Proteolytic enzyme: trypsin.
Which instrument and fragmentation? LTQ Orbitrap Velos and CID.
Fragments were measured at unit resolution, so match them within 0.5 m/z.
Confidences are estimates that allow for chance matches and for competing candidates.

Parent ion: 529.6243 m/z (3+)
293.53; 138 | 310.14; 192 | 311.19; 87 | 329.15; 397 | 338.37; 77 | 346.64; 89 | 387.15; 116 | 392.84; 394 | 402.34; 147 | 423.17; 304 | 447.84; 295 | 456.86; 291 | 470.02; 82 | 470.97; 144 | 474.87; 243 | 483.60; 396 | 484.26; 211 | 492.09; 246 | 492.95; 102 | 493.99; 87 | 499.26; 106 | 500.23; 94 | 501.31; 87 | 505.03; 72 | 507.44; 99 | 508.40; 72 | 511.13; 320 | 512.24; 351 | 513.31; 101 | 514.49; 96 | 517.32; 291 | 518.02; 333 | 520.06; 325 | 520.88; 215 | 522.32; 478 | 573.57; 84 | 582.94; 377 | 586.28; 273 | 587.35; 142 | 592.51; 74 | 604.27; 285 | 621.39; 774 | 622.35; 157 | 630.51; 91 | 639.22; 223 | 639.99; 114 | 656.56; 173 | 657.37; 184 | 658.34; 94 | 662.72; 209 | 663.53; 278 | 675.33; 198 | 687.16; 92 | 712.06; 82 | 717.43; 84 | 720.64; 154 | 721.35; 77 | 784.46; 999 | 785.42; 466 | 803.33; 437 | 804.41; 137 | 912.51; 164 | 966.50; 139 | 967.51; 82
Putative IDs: {"QFQLSAQYVVLYK": 0.99}
Modified residues: none
Chemical formula: C76H115N17O20
Monoisotopic mass: 1585.8504 Da
Precursor error: +0.4 ppm
Bond coverage: 10 of 12
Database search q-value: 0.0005
Order not shown by the fragments: Q1-F2, Y12-K13
Peak identities: y2+ 310.14, y3+ 423.17, y4+ 522.32, y5+ 621.39, y6+ 784.46, y6++ 392.84, y7+ 912.51, y7++ 456.86, y10++ 592.51, y11++ 656.56, b4+ 517.32, b5+ 604.27, b6+ 675.33, b6++ 338.37, b7+ 803.33, b7++ 402.34, b8+ 966.50, b8++ 483.60, b10++ 582.94, b3-NH3+ 387.15, b4-H2O+ 499.26, b5-H2O+ 586.28, b6-H2O+ 657.37, b6-H2O++ 329.15, b8-H2O++ 474.87, b11-H2O++ 630.51, b12-H2O++ 712.06, b5-H2O+ isotope 587.35, y5+ isotope 622.35, b6-H2O+ isotope 658.34, y6+ isotope 785.42, b7+ isotope 804.41, b8+ isotope 967.51